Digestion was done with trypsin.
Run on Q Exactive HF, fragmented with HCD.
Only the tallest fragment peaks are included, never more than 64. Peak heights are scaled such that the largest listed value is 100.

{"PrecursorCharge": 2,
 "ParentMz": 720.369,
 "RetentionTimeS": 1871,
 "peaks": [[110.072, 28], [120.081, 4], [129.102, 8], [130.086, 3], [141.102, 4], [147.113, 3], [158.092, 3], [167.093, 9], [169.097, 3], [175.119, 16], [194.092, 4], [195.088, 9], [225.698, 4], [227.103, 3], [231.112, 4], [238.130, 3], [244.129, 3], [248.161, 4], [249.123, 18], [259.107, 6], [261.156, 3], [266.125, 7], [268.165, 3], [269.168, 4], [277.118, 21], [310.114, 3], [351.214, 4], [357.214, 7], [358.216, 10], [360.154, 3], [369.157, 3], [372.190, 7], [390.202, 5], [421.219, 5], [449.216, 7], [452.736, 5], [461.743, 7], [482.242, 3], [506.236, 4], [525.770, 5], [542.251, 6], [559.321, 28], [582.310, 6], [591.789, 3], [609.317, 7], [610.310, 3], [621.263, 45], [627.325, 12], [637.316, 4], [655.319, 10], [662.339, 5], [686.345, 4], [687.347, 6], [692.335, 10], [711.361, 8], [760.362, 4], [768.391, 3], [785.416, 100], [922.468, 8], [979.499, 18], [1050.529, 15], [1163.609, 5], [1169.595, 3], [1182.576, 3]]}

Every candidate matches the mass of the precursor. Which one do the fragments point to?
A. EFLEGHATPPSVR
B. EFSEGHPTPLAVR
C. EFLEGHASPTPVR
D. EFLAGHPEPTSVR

EFLAGHPEPTSVR, labeled D.

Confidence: almost certain
Matched peaks:
ion	m/z
H immonium	110.072
F immonium	120.081
y1-NH3	158.092
int GH-CO	167.093
y1	175.119
int GH	195.088
int PE	227.103
a2	249.123
b2-H2O	259.107
int AGH	266.125
b2	277.118
b3-H2O	372.190
b3	390.202
y8-H2O++	452.736
y8++	461.743
y10++	525.770
y5	559.321
y11++	582.310
a6	627.325
b6-H2O	637.316
b6	655.319
precursor-H2O++	711.361
y7-NH3	768.391
y7	785.416
y8	922.468
y9	979.499
y10	1050.529
y11	1163.609